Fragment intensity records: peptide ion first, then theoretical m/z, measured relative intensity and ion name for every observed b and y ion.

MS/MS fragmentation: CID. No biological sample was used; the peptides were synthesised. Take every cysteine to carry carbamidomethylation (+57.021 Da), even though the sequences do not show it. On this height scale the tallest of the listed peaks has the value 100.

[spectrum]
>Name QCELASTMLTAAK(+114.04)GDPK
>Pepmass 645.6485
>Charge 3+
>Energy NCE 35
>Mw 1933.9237
idx,Mass,int,annotation
1,208.611,1,y4^2+
2,244.166,60,y2
3,289.096,2,b2
4,329.680,2,y5^2+
5,359.193,5,y3
6,365.198,2,y6^2+
7,400.717,30,y7^2+
8,416.214,21,y4
9,418.139,3,b3
10,451.241,11,y8^2+
11,507.783,6,y9^2+
12,531.223,21,b4
13,573.303,8,y10^2+
14,602.260,9,b5
15,623.827,32,y11^2+
16,658.352,24,y5
17,667.343,51,y12^2+
18,689.292,5,b6
19,702.861,68,y13^2+
20,729.389,27,y6
21,759.403,29,y14^2+
22,760.366,9,b13^2+
23,788.877,4,b14^2+
24,790.340,100,b7
25,800.426,17,y7
26,823.925,38,y15^2+
27,846.390,79,b15^2+
28,894.916,5,b16^2+
29,901.474,22,y8
30,903.940,6,y16^2+
31,921.380,6,b8
32,1014.558,4,y9
33,1034.464,3,b9
34,1135.512,2,b10
35,1145.598,2,y10
36,1206.549,3,b11
37,1277.586,1,b12

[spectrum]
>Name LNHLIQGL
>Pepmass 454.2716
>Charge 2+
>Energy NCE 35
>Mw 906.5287
idx,Mass,int,annotation
1,132.102,5,y1
2,189.123,48,y2
3,228.134,1,b2
4,317.182,39,y3
5,360.214,13,b6^2+
6,365.193,7,b3
7,388.724,26,b7^2+
8,397.730,18,y7^2+
9,430.266,9,y4
10,478.277,16,b4
11,543.350,3,y5
12,591.361,87,b5
13,680.409,4,y6
14,719.420,100,b6
15,776.441,19,b7
16,794.452,9,y7

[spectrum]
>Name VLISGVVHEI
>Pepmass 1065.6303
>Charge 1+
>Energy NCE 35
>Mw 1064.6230
idx,Mass,int,annotation
1,398.203,20,y3
2,470.297,2,b5
3,497.272,13,y4
4,569.366,8,b6
5,596.340,3,y5
6,653.362,8,y6
7,668.434,11,b7
8,740.394,15,y7
9,805.493,49,b8
10,853.478,10,y8
11,934.536,100,b9
12,966.562,4,y9

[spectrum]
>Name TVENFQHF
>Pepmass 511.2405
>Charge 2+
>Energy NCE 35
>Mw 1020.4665
idx,Mass,int,annotation
1,166.086,5,y1
2,201.123,28,b2
3,303.145,9,y2
4,330.166,5,b3
5,411.182,8,y6^2+
6,428.701,9,b7^2+
7,431.204,7,y3
8,444.209,3,b4
9,460.717,3,y7^2+
10,578.272,7,y4
11,591.277,4,b5
12,692.315,18,y5
13,719.336,2,b6
14,821.358,100,y6
15,856.395,2,b7

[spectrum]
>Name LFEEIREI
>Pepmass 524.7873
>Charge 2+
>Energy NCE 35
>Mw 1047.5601
idx,Mass,int,annotation
1,261.145,37,y2
2,390.202,8,b3
3,394.711,4,y6^2+
4,417.246,23,y3
5,459.240,17,b7^2+
6,468.245,11,y7^2+
7,530.330,13,y4
8,632.329,6,b5
9,659.372,26,y5
10,788.430,100,b6
11,917.473,9,b7
12,935.483,7,y7

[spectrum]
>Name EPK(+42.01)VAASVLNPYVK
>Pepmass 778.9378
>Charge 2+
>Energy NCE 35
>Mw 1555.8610
idx,Mass,int,annotation
1,246.181,2,y2
2,397.208,1,b3
3,409.245,2,y3
4,412.729,2,b8^2+
5,496.277,1,b4
6,506.297,62,y4
7,567.314,1,b5
8,620.340,100,y5
9,638.351,2,b6
10,665.890,16,y12^2+
11,714.417,2,y13^2+
12,725.383,1,b7
13,733.424,55,y6
14,824.451,3,b8
15,832.493,22,y7
16,919.525,87,y8
17,937.535,6,b9
18,990.562,51,y9
19,1051.578,5,b10
20,1061.599,74,y10
21,1160.667,16,y11
22,1410.763,3,b13

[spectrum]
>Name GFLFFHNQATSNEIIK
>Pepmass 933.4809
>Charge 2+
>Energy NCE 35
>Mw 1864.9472
idx,Mass,int,annotation
1,318.181,12,b3
2,373.281,8,y3
3,438.245,2,y8^2+
4,465.250,11,b4
5,502.324,8,y4
6,559.296,2,y10^2+
7,612.318,11,b5
8,616.366,10,y5
9,627.826,21,y11^2+
10,682.823,4,b12^2+
11,701.360,39,y12^2+
12,703.398,34,y6
13,747.344,61,b13^2+
14,749.377,61,b6
15,774.894,58,y13^2+
16,803.886,10,b14^2+
17,804.446,67,y7
18,831.436,37,y14^2+
19,860.428,11,b15^2+
20,863.420,32,b7
21,875.483,47,y8
22,904.970,5,y15^2+
23,991.478,35,b8
24,1003.542,32,y9
25,1062.516,41,b9
26,1117.585,100,y10
27,1163.563,21,b10
28,1250.595,8,b11
29,1254.644,91,y11
30,1364.638,11,b12
31,1401.712,42,y12
32,1493.681,19,b13
33,1548.781,8,y13
34,1606.765,34,b14
35,1719.849,11,b15

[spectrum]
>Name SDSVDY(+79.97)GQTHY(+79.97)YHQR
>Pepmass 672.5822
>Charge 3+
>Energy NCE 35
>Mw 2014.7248
idx,Mass,int,annotation
1,203.066,3,b2
2,290.098,3,b3
3,303.178,1,y2
4,389.167,1,b4
5,423.668,1,y5^2+
6,440.236,2,y3
7,492.198,2,y6^2+
8,504.194,2,b5
9,542.722,5,y7^2+
10,585.709,2,b10^2+
11,603.300,1,y4
12,606.751,2,y8^2+
13,635.262,12,y9^2+
14,707.223,1,b11^2+
15,747.223,1,b6
16,756.776,18,y10^2+
17,814.290,100,y11^2+
18,846.329,2,y5
19,857.285,1,b13^2+
20,863.824,31,y12^2+
21,907.340,49,y13^2+
22,921.314,1,b14^2+
23,964.854,2,y14^2+

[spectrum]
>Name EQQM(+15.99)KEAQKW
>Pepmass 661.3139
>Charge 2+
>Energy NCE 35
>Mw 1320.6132
idx,Mass,int,annotation
1,205.097,12,y1
2,258.108,12,b2
3,333.192,82,y2
4,386.167,18,b3
5,431.192,12,b7^2+
6,461.251,12,y3
7,495.221,12,b8^2+
8,532.288,24,y4
9,533.202,41,b4
10,559.269,100,b9^2+
11,596.793,41,y9^2+
12,789.425,29,y6
13,790.340,24,b6
14,861.377,29,b7
15,936.461,12,y7
16,989.436,100,b8
17,1064.519,12,y8
18,1117.531,6,b9

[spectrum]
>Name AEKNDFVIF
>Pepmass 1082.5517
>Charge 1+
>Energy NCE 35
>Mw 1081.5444
idx,Mass,int,annotation
1,443.225,5,b4
2,558.252,9,b5
3,705.320,13,b6
4,804.389,56,b7
5,882.472,12,y7
6,917.473,100,b8

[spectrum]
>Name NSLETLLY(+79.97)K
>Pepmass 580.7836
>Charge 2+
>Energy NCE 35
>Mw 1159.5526
idx,Mass,int,annotation
1,202.082,18,b2
2,315.166,41,b3
3,390.142,47,y2
4,444.209,30,b4
5,480.246,12,y7^2+
6,503.227,84,y3
7,523.762,22,y8^2+
8,545.257,14,b5
9,616.311,24,y4
10,658.341,15,b6
11,717.358,89,y5
12,771.425,13,b7
13,846.401,100,y6
14,959.485,78,y7
15,1014.454,6,b8
16,1046.517,3,y8

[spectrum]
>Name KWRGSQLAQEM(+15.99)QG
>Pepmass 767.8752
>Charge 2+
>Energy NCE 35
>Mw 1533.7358
idx,Mass,int,annotation
1,351.133,25,y3
2,471.283,17,b3
3,480.176,8,y4
4,528.304,8,b4
5,592.812,33,b10^2+
6,608.234,25,y5
7,615.336,17,b5
8,666.330,42,b11^2+
9,679.272,33,y6
10,703.828,42,y12^2+
11,730.359,92,b12^2+
12,743.395,33,b6
13,792.356,8,y7
14,856.479,75,b7
15,927.516,100,b8
16,1055.574,83,b9
17,1064.468,8,y10
18,1184.617,67,b10
19,1220.569,17,y11
20,1331.652,17,b11
21,1406.648,17,y12

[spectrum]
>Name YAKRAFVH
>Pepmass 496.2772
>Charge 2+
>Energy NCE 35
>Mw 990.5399
idx,Mass,int,annotation
1,156.077,37,y1
2,235.108,3,b2
3,237.129,3,y4^2+
4,255.145,6,y2
5,363.203,1,b3
6,379.227,15,y6^2+
7,402.214,2,y3
8,414.746,14,y7^2+
9,418.742,6,b7^2+
10,473.251,10,y4
11,519.304,3,b4
12,629.352,5,y5
13,737.409,13,b6
14,757.447,8,y6
15,828.484,2,y7
16,836.478,100,b7

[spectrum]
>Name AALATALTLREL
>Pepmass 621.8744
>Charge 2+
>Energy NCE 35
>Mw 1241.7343
idx,Mass,int,annotation
1,256.166,5,b3
2,261.145,17,y2
3,327.203,6,b4
4,417.246,36,y3
5,428.250,6,b5
6,491.806,46,b10^2+
7,494.295,1,y9^2+
8,499.287,18,b6
9,530.330,29,y4
10,550.837,4,y10^2+
11,556.327,64,b11^2+
12,586.356,4,y11^2+
13,612.372,37,b7
14,631.377,31,y5
15,713.419,18,b8
16,744.461,33,y6
17,815.499,14,y7
18,826.503,11,b9
19,916.546,17,y8
20,982.604,100,b10
21,987.583,5,y9
22,1111.647,18,b11